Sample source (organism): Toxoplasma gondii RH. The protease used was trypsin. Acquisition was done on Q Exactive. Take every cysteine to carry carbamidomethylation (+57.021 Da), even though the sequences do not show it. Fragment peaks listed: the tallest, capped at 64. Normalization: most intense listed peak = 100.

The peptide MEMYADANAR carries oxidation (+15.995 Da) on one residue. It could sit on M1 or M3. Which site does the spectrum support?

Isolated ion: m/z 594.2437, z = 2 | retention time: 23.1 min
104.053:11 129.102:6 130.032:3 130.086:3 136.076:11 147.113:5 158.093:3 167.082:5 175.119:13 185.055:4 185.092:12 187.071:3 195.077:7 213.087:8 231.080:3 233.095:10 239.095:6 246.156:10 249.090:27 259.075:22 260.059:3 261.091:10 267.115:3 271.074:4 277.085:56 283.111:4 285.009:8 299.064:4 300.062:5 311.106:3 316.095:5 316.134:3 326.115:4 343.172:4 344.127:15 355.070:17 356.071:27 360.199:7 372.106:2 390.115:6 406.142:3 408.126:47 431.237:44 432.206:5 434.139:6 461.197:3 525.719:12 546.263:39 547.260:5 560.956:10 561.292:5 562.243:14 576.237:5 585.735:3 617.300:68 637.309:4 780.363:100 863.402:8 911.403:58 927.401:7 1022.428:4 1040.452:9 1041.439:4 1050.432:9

Looking at b(2) at 277.085, y(8) at 911.403 and y(9) at 1040.452, the match is with M1, not with M3. The modification is placed on M1, which gives M[Oxidation]EMYADANAR.

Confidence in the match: 0.99
Annotation:
* 175.119 = y(1) +R
* 246.156 = y(2) +A
* 360.199 = y(3) +N
* 431.237 = y(4) +A
* 546.263 = y(5) +D
* 617.300 = y(6) +A
* 780.363 = y(7) +Y
* 911.403 = y(8) +M
* 1040.452 = y(9) +E
* 277.085 = b(2) +M[Oxidation]E
* 408.126 = b(3) +M
* 158.093 = y(1)-NH3
* 343.172 = y(3)-NH3
* 1022.428 = y(9)-H2O
* 213.087 = b(2)-CH4SO
* 259.075 = b(2)-H2O
* 344.127 = b(3)-CH4SO
* 390.115 = b(3)-H2O
* 249.090 = a(2)
* 562.243 = precursor-CH4SO++
* 585.735 = precursor-NH3++
* 187.071 = int. AD
* 233.095 = int. EM-CO
* 261.091 = int. EM
* 104.053 = imm(M)
* 136.076 = imm(Y)